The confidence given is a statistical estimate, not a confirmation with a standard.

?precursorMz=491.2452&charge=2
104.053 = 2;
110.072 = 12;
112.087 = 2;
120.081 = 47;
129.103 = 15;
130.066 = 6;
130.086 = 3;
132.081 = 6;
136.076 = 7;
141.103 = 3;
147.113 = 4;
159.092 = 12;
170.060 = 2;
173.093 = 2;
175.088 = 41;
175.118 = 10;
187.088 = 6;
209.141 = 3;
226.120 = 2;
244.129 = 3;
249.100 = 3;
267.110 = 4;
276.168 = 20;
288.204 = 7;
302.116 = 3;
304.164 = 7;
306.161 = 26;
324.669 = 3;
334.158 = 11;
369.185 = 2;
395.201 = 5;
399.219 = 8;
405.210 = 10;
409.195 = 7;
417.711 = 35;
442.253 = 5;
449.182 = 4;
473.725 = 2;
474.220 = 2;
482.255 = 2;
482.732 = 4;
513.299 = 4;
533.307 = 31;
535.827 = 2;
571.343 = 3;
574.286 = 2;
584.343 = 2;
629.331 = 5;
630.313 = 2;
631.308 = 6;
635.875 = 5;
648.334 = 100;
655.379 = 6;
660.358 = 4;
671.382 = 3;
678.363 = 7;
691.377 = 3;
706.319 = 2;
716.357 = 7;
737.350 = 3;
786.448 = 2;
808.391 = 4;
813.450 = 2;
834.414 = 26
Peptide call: FWDKETR, 0.99
Mods: none; Mass error: +4.3 ppm; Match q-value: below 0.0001; From protein: Phosphoribosylaminoimidazole-succinocarboxamide synthase (purC, A0A8S0W7N9); Organism: Acididesulfobacillus acetoxydans; Neutral mass: 980.476 Da; Residues the ladder does not order: none
Fragment annotation:
175.12	y1
276.17	y2
405.21	y3
533.31	y4
648.33	y5
324.67	y5^2+
834.41	y6
417.71	y6^2+
334.16	b2
449.18	b3
706.32	b5
630.31	y5-H2O
631.31	y5-NH3
409.20	y6-NH3^2+
306.16	a2
482.73	parent-NH3^2+
244.13	DK internal
302.12	WD internal
474.22	DKET internal
112.09	imm R-NH3
120.08	imm F
159.09	imm W

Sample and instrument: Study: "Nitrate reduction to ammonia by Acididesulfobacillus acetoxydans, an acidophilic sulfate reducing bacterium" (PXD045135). The sample was sourced from Acididesulfobacillus acetoxydans. The sample: strain: DSM 29876; material: cells; medium: anoxic basal medium with glycerol and yeast extract; time: mid-exponential phase; treatment: nitrate as electron acceptor (20 mM nitrate). Proteins were subjected to digestion with trypsin. The measurements used Orbitrap Exploris 480 as the mass spectrometer and HCD for fragmentation.